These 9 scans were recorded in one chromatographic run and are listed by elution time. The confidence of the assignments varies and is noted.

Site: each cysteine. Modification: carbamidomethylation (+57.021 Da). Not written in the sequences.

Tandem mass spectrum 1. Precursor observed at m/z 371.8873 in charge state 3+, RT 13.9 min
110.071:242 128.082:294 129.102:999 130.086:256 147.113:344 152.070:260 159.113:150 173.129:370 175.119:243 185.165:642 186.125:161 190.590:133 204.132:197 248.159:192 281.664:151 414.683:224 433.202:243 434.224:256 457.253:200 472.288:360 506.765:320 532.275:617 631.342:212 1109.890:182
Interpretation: unidentified

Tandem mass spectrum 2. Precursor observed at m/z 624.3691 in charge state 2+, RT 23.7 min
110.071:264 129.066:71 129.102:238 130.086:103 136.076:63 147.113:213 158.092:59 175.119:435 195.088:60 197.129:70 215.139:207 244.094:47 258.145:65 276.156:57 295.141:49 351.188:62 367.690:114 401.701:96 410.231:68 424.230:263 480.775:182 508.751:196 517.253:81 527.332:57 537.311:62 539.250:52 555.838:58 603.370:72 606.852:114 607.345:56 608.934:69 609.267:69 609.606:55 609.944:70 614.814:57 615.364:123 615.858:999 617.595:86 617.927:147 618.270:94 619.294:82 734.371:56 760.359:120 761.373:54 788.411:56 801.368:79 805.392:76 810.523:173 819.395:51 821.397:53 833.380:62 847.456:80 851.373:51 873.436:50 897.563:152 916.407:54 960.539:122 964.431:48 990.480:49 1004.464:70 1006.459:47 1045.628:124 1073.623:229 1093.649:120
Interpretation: HGRSPAQILLR (very strong, 99%)
Taxon: Mus musculus
Residues whose order the peaks leave open: P5-Q7
Fragment annotation: {"110.071": "H immonium", "158.092": "y1-NH3", "175.119": "y1", "195.088": "b2", "351.188": "b3", "367.690": "b7^2", "424.230": "b8^2", "480.775": "b9^2", "527.332": "y9^2", "537.311": "b10^2", "555.838": "y10^2", "615.364": "precursor-H2O^2", "615.858": "precursor-NH3^2", "734.371": "b7", "810.523": "y7", "847.456": "b8", "897.563": "y8", "960.539": "b9", "1045.628": "a10", "1073.623": "b10", "1093.649": "y10-NH3"}

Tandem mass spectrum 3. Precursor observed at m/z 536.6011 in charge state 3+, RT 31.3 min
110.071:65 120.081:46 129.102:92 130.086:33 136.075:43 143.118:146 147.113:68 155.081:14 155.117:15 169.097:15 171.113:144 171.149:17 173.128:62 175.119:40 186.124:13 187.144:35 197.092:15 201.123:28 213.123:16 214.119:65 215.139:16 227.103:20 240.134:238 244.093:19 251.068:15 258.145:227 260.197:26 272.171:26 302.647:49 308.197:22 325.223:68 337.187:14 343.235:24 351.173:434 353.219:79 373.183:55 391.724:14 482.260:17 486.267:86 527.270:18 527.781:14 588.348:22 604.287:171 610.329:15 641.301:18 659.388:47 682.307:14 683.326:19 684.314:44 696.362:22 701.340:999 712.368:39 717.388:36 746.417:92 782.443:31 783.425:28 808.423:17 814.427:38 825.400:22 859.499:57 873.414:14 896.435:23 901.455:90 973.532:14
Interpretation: RTDIPEAEDVYATK (strong, 90%)
Taxon: Mus musculus
Residues whose order the peaks leave open: R1-D3, P5-E6, D9-V10, Y11-T13
Fragment annotation: {"129.102": "y1-H2O", "130.086": "y1-NH3", "136.075": "Y immonium", "147.113": "y1", "373.183": "b3", "482.260": "y4", "486.267": "b4", "696.362": "y6", "712.368": "b6", "825.400": "y7", "896.435": "y8"}
Likely also present: GLSLPPACTR (2+, m/z 536.28): b2 171.113, y1 175.119, b3 258.145, y5 604.287, y6 701.340, y7 814.427, y8 901.455

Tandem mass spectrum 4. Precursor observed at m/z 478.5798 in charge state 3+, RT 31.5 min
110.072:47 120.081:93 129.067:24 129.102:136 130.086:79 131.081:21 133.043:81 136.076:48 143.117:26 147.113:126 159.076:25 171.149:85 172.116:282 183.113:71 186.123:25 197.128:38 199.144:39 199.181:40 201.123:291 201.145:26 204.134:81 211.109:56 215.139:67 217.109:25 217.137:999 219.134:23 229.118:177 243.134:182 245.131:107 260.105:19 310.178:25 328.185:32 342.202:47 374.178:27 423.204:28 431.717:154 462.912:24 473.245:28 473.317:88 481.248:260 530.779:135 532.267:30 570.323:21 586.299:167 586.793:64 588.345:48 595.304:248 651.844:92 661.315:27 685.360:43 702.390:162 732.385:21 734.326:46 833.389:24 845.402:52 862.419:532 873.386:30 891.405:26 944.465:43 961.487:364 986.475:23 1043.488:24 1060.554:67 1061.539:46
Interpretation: MIEVVCNDRLGK (very strong, 99%)
Residues whose order the peaks leave open: R9-L10
Fragment annotation: {"129.102": "y1-H2O", "130.086": "y1-NH3", "133.043": "C(cam) immonium", "147.113": "y1", "171.149": "int. VV-CO", "186.123": "y2-H2O", "199.144": "int. VV", "201.123": "int. EV-CO", "204.134": "y2", "211.109": "int. EV-H2O", "215.139": "int. IE-CO", "217.137": "a2", "229.118": "int. EV", "243.134": "int. IE", "245.131": "b2", "260.105": "int. VC", "310.178": "int. EVV-H2O", "328.185": "int. EVV", "342.202": "int. IEV", "374.178": "b3", "423.204": "y7-NH3^2", "431.717": "y7^2", "473.245": "b4", "473.317": "y4", "481.248": "y8^2", "530.779": "y9^2", "586.299": "y10-H2O^2", "586.793": "y10-NH3^2", "588.345": "y5", "595.304": "y10^2", "651.844": "y11^2", "685.360": "y6-NH3", "702.390": "y6", "845.402": "y7-NH3", "862.419": "y7", "944.465": "y8-NH3", "961.487": "y8", "1060.554": "y9"}

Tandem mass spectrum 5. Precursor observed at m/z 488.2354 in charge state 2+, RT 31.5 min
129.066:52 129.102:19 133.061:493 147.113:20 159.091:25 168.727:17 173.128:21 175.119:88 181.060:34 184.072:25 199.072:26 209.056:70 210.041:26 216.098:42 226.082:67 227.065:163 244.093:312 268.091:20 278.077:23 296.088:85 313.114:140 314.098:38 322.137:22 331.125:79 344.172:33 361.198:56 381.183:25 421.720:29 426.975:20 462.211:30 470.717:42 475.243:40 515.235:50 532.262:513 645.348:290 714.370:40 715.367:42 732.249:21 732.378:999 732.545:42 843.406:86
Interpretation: DQSLGNWR (very strong, 99%)
Residues whose order the peaks leave open: D1-Q2
Fragment annotation: {"159.091": "W immonium", "175.119": "y1", "216.098": "a2", "226.082": "b2-H2O", "227.065": "b2-NH3", "244.093": "b2", "313.114": "b3-H2O", "314.098": "b3-NH3", "331.125": "b3", "344.172": "y2-NH3", "361.198": "y2", "421.720": "y7-H2O^2", "475.243": "y3", "515.235": "y4-NH3", "532.262": "y4", "645.348": "y5", "714.370": "y6-H2O", "732.378": "y6", "843.406": "y7-NH3"}

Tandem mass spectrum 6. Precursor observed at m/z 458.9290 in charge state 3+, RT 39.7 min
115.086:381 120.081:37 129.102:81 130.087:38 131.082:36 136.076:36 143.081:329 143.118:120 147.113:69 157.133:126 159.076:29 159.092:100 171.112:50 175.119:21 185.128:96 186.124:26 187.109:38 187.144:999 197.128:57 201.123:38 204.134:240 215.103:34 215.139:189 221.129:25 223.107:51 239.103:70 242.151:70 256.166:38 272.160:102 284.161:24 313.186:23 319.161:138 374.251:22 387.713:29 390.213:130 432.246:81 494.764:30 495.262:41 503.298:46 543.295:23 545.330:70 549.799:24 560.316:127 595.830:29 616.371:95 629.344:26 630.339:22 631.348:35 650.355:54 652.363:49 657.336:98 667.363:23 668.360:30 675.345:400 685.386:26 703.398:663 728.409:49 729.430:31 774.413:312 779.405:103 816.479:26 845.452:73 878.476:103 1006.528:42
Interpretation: IAALQVEFERAK (very strong, 99%)
Taxon: Mus musculus
Residues whose order the peaks leave open: R10-A11
Fragment annotation: {"120.081": "F immonium", "129.102": "y1-H2O", "130.087": "y1-NH3", "147.113": "y1", "157.133": "a2", "185.128": "b2", "201.123": "y2-NH3", "256.166": "b3", "374.251": "y3", "494.764": "y8-H2O^2", "495.262": "y8-NH3^2", "503.298": "y4", "560.316": "y9^2", "595.830": "y10^2", "631.348": "y11^2", "650.355": "y5", "779.405": "y6", "878.476": "y7", "1006.528": "y8"}

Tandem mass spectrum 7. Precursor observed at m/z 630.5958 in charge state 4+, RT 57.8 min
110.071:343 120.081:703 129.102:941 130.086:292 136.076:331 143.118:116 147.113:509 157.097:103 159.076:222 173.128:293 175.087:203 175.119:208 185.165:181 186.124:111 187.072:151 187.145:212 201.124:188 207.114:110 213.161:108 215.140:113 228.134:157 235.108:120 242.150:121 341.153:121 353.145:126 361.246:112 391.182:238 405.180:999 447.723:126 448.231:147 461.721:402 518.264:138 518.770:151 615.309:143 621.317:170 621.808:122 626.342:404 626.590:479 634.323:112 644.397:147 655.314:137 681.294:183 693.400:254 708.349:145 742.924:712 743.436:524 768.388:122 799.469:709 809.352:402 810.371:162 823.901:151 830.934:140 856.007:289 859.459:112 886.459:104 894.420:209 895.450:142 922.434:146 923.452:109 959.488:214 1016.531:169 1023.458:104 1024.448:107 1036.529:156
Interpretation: HREEEQLLVQRELQELQTIK (strong, 90%)
Residues whose order the peaks leave open: H1-E5, V9-L13, Q14-E15, L16-Q17, T18-I19
Fragment annotation: {"110.071": "H immonium", "129.102": "y1-H2O", "130.086": "y1-NH3", "147.113": "y1", "185.165": "int. LV-CO", "187.145": "int. TI-CO", "213.161": "int. LV", "215.140": "int. TI", "228.134": "int. VQ", "242.150": "int. QL", "341.153": "b5^2", "361.246": "y3", "405.180": "b6^2", "461.721": "b7^2", "518.264": "b8^2", "518.770": "b8^2 iso1", "626.342": "precursor-NH3^4", "626.590": "precursor-NH3^4 iso1", "681.294": "b5", "742.924": "y12^2", "799.469": "y13^2", "809.352": "b6", "830.934": "b13^2", "856.007": "y14^2", "886.459": "b14-NH3^2", "922.434": "b7", "959.488": "b15^2"}

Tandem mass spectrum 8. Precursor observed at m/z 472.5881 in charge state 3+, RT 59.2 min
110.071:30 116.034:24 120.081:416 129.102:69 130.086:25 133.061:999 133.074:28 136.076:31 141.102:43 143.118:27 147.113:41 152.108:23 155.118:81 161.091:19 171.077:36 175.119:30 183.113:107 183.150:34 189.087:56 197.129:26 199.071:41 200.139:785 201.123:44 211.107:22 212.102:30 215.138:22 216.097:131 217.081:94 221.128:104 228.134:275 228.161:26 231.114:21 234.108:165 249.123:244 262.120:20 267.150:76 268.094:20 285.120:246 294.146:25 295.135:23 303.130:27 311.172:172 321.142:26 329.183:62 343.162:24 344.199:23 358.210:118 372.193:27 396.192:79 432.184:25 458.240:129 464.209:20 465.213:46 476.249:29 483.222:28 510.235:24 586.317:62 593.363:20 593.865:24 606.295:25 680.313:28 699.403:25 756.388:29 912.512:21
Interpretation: LGGVEFNIDLPNK (strong, 90%)
Taxon: Mus musculus
Residues whose order the peaks leave open: L1-G3, V4-N7, D9-L10, P11-N12
Fragment annotation: {"120.081": "F immonium", "129.102": "y1-H2O", "130.086": "y1-NH3", "143.118": "a2", "147.113": "y1", "200.139": "a3", "228.134": "b3", "343.162": "int. NID", "358.210": "y3", "586.317": "y5", "699.403": "y6"}

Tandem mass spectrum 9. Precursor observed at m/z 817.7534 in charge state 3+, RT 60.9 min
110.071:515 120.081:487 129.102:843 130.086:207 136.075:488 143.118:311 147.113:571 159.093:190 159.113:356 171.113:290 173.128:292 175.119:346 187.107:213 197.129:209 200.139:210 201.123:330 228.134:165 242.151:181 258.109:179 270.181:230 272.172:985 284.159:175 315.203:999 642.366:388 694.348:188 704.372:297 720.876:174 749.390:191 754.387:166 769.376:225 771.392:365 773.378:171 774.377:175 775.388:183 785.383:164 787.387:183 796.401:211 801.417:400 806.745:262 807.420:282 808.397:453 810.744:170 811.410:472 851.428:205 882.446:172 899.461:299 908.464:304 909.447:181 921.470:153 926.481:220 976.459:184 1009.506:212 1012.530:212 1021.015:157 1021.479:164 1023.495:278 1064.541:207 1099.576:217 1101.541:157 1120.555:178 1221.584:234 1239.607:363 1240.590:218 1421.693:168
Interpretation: DATGHVLLTDSELSLQEPMVPAK (very strong, 99%)
Taxon: Mus musculus
Residues whose order the peaks leave open: D1-L7, T9-D10, S11-E12, P18-V20, P21-A22
Fragment annotation: {"110.071": "H immonium", "129.102": "y1-H2O", "130.086": "y1-NH3", "147.113": "y1", "200.139": "y2-H2O", "201.123": "y2-NH3", "315.203": "y3", "642.366": "y6", "694.348": "b7", "754.387": "y7-NH3", "771.392": "y7", "807.420": "b8", "882.446": "y8-NH3", "899.461": "y8", "1012.530": "y9", "1023.495": "b10", "1099.576": "y10", "1221.584": "b12-H2O", "1239.607": "b12", "1421.693": "b14-H2O"}

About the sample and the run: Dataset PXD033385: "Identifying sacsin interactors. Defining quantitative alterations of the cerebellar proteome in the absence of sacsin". Species listed for the study: Homo sapiens and Mus musculus. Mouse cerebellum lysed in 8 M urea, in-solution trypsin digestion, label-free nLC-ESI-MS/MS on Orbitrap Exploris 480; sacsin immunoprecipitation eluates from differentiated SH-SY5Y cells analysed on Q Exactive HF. Digest: trypsin. The peptide ions were fragmented by HCD.